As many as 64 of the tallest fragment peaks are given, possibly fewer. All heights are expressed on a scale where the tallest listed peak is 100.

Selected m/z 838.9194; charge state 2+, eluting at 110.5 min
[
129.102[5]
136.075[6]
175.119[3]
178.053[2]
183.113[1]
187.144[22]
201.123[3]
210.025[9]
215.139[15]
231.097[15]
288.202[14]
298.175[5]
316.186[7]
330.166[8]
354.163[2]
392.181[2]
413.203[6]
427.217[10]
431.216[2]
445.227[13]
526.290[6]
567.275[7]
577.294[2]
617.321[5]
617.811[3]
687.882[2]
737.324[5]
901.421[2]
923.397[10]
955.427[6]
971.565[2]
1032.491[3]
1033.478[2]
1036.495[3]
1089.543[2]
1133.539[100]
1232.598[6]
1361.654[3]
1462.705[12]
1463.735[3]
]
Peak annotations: 175.12 [y1] | 187.14 [a2] | 215.14 [b2] | 231.10 [internal TE] | 288.20 [y2] | 298.18 [b3-H2O] | 316.19 [b3] | 330.17 [internal TEV] | 427.22 [b4-H2O] | 445.23 [b4] | 526.29 [b5-H2O] | 567.28 [y9++] | 577.29 [y5] | 737.32 [y6] | 923.40 [y7] | 1036.50 [y8] | 1133.54 [y9] | 1232.60 [y10] | 1361.65 [y11] | 1462.71 [y12]
Top candidate: TITEVPIWC[Carbamidomethyl]SSDLR
Confidence: high, 99%
Elemental formula: C73H117N19O24S
Calculated monoisotopic mass: 1675.8240 Da
Mass error: +0.2 ppm
Bond coverage: 10 of 13
Stretches of unproven order: T1-I2, S10-D12

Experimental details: The biological source of the sample is Pseudomonas aeruginosa PAO1. Experimental condition: strain: PAO1; material: cell lysate; medium: iron-starvation medium. Proteolytic enzyme: trypsin. Tandem mass spectra were obtained on Q Exactive.